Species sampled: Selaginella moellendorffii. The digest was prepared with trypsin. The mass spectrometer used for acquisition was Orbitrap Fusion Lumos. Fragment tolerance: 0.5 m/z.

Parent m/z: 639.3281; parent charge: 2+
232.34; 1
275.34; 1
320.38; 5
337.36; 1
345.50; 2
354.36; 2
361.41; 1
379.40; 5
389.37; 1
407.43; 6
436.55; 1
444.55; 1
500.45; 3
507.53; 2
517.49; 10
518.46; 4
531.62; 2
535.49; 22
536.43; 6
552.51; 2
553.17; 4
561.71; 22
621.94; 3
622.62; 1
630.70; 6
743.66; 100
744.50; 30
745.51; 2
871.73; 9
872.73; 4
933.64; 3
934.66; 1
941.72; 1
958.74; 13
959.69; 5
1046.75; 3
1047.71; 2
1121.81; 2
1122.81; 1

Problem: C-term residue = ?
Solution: It is arginine (R).

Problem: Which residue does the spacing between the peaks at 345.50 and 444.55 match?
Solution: Gap 99.05: valine (V), residue mass 99.07.

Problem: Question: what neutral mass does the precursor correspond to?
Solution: The expression (m/z − 1.00728) × 2 evaluates to 1276.642 Da.

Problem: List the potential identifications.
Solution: GVYSQPDSVLGR
Match probability: 99%

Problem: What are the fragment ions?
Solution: y2 at 232.34, b3 at 320.38, y3 at 345.50, a4 at 379.40, b4-H2O at 389.37, b4 at 407.43, y4 at 444.55, b5-H2O at 517.49, b5 at 535.49, b5 M+1 at 536.43, y10++ at 561.71, precursor-H2O++ at 630.70, y7 at 743.66, y7 M+1 at 744.50, y8 at 871.73, y8 M+1 at 872.73, b9 at 933.64, b9 M+1 at 934.66, y9 at 958.74, y9 M+1 at 959.69, b10 at 1046.75, b10 M+1 at 1047.71, y10 at 1121.81, y10 M+1 at 1122.81

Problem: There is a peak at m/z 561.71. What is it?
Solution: m/z 561.71 = y10++; the last 10 residues (YSQPDSVLGR), charge 2+.

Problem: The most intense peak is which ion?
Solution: Peak m/z 743.66 -> y7: the last 7 residues (PDSVLGR), charge 1+.